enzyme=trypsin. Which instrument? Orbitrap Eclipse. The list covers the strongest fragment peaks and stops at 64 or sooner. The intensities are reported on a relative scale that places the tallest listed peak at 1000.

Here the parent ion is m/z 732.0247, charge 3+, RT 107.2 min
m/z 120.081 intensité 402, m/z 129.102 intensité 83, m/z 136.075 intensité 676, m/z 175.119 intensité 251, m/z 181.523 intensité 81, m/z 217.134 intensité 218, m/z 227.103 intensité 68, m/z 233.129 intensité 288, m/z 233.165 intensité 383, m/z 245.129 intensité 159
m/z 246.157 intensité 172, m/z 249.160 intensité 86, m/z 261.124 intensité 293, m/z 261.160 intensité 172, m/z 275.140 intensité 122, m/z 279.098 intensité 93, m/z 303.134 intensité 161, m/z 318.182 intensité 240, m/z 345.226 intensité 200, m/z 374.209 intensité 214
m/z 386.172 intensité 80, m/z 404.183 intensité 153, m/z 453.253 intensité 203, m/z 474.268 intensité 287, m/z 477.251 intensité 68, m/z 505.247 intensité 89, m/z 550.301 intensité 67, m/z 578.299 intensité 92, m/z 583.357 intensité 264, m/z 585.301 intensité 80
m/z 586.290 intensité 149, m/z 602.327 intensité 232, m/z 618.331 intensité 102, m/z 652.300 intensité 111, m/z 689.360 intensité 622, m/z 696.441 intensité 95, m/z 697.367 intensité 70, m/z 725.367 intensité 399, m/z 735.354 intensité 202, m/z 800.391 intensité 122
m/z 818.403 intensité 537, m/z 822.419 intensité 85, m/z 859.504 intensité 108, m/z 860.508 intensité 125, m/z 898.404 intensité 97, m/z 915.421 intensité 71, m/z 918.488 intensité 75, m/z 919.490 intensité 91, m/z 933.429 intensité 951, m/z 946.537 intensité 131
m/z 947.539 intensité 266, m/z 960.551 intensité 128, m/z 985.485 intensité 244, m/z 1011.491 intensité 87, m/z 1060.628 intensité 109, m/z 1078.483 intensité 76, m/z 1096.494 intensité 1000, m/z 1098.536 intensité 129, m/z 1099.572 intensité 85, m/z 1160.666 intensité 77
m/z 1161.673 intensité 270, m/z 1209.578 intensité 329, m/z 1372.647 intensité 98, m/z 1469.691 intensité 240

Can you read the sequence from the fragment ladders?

A neutral mass of 2193.052 Da follows from the precursor at m/z 732.0247 with charge 3+.

y ladder as read from the C-terminus, with water plus a proton (19.018) as the base:
y1 175.119: +156.101 = R
y2 246.157: +71.038 = A
y3 345.226: +99.069 = V
y4 474.268: +129.042 = E
y5 602.327: +128.059 = Q
y6 689.360: +87.033 = S
y7 818.403: +129.043 = E
y8 933.429: +115.026 = D
y9 1096.494: +163.065 = Y
y10 1209.578: +113.084 = L/I
y11 1372.647: +163.069 = Y
y12 1469.691: +97.044 = P
Difference between MH+ and the last y ion: 724.37 = an unread stretch

b ladder, read from the N-terminal end, beginning with a proton (1.007):
b2 261.160: +260.153 = a gap consistent with F + L/I
b3 318.182: +57.022 = G
b5 578.299: +260.117 = a gap consistent with L/I + M(+15.99), or P + Y
b6 725.367: +147.068 = F
b7 822.419: +97.052 = P
b8 985.485: +163.066 = Y

Result: (260.153 Da)G(260.117 Da)FPYLYDESQEVAR, incomplete where a mass is shown. Each L may be isoleucine.

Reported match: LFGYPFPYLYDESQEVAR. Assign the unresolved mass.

LF accounts for the 260.153 gap (calc. 260.152).
YP accounts for the 260.117 gap (calc. 260.116).
The whole peptide comes to 2193.042 Da, against 2193.052 measured.

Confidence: very strong, 99%
Fragment ions: y1 at 175.119 | y2 at 246.157 | y3 at 345.226 | y4 at 474.268 | y5 at 602.327 | y6 at 689.360 | y7 at 818.403 | y8 at 933.429 | y9 at 1096.494 | y10 at 1209.578 | y11 at 1372.647 | y12 at 1469.691 | y12++ at 735.354 | b2 at 261.160 | b3 at 318.182 | b5 at 578.299 | b6 at 725.367 | b7 at 822.419 | b8 at 985.485 | y5-NH3 at 585.301 | y7-H2O at 800.391 | y8-H2O at 915.421 | y9-H2O at 1078.483 | a2 at 233.165 | a5 at 550.301 | internal PF-CO at 217.134 | internal YP-CO at 233.129 | internal PF at 245.129 | internal YP at 261.124 | internal YD at 279.098 | internal PYL at 374.209 | internal YPFP at 505.247 | internal PFPYL at 618.331 | internal PYLYD at 652.300 | imm(F) at 120.081 | imm(Y) at 136.075